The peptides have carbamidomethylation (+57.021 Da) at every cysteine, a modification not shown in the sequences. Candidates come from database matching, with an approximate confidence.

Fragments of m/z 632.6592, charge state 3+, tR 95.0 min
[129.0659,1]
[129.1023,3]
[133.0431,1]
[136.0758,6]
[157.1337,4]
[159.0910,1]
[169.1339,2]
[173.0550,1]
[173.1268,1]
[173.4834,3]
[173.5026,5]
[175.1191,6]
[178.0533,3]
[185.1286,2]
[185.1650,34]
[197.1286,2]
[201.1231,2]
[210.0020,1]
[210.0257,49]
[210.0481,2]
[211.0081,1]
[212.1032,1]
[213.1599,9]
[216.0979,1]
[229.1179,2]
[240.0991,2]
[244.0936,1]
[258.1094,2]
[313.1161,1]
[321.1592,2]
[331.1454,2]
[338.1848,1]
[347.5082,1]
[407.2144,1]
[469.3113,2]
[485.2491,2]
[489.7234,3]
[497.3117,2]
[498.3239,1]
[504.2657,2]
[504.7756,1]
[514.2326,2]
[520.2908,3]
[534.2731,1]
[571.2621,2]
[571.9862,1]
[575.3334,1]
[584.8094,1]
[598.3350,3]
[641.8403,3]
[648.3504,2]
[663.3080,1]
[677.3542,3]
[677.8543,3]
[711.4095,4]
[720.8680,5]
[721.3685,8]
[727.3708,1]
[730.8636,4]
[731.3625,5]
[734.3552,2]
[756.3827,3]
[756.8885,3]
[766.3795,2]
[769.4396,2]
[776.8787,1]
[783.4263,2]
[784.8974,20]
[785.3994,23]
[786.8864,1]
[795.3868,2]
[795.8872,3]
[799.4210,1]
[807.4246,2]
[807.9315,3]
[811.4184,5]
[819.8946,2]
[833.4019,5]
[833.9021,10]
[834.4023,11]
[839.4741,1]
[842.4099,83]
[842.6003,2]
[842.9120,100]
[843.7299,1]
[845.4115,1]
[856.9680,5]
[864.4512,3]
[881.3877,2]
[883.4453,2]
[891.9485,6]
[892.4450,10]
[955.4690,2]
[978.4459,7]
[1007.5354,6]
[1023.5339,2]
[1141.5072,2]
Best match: LVN[Deamidated]GASANEGRVEIFYR (fairly confident)
Modified residues: deamidation on N3
Chemical formula: C83H130N24O27
Calculated monoisotopic mass: 1894.9537 Da
Bonds covered: 14 of 16
Fragment assignments: 842.9120 [y15^2 M+1]; 842.4099 [y15^2]; 185.1650 [a2]; 785.3994 [y14^2 M+1]; 784.8974 [y14^2]; 834.4023 [y15-NH3^2 M+1]; 892.4450 [y16^2 M+1]; 833.9021 [y15-NH3^2]; 213.1599 [b2]; 721.3685 [y12^2 M+1]; 175.1191 [y1]; 136.0758 [Imm-Y]; 891.9485 [y16^2]; 720.8680 [y12^2]; 833.4019 [y15-H2O^2]; 520.2908 [y8^2]; 677.8543 [y11^2 M+1]; 641.8403 [y10^2]; 756.8885 [y13^2 M+1]; 756.3827 [y13^2]; 677.3542 [y11^2]; 598.3350 [y4]; 883.4453 [y16-NH3^2]; 485.2491 [y3]; 321.1592 [y2-NH3]; 216.0979 [int GAS]; 244.0936 [int N[Deamidated]GA]; 727.3708 [y5]; 338.1848 [y2]; 584.8094 [y9^2]

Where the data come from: The sample was obtained from Mus musculus. The study asks why tumor-associated macrophages cross-present antigens poorly, linking this to hyperactive lysosomal cysteine protease activity, and tests a lysosome-targeted DNA nanodevice (E64-DNA) that inhibits these proteases in mouse tumor models. Proteomics compared whole-cell lysates of M1 and M2 bone marrow-derived macrophages and sorted M1-like and M2-like tumor-associated macrophages. Proteins were subjected to digestion with trypsin. Recorded with HCD fragmentation (instrument: Orbitrap Fusion Lumos).